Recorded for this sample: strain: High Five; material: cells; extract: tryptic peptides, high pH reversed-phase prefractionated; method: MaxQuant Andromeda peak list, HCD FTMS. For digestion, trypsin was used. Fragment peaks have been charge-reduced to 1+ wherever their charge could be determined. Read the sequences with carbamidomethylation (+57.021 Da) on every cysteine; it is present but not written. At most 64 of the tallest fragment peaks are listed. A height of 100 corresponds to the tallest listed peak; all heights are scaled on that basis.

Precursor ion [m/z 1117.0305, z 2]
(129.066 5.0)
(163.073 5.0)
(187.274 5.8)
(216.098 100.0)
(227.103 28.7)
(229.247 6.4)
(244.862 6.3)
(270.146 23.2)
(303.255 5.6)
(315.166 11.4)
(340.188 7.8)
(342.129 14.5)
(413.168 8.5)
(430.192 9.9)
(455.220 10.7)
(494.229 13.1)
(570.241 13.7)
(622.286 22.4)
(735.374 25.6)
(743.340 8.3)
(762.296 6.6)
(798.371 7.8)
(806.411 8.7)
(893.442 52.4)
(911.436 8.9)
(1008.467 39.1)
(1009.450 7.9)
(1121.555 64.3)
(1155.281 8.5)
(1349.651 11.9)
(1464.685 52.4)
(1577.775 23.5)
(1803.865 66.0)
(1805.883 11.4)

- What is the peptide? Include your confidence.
  TNVDPELDDLLDSALQDMTK
Reliability: 99%
Alternatives: nothing close

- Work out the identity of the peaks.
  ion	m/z
b2	216.10
int. PE	227.10
b3	315.17
int. PEL	340.19
int. DPE	342.13
b4-NH3	413.17
b4	430.19
y4	494.23
int. PELDD	570.24
y5	622.29
y6	735.37
y7	806.41
y8	893.44
y9	1008.47
y10	1121.56
y12	1349.65
y13	1464.69
y14	1577.78
y16	1803.87

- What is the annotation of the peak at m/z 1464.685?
  m/z 1464.685 is assigned as y13, that is, the last 13 residues (DDLLDSALQDMTK), charge 1+.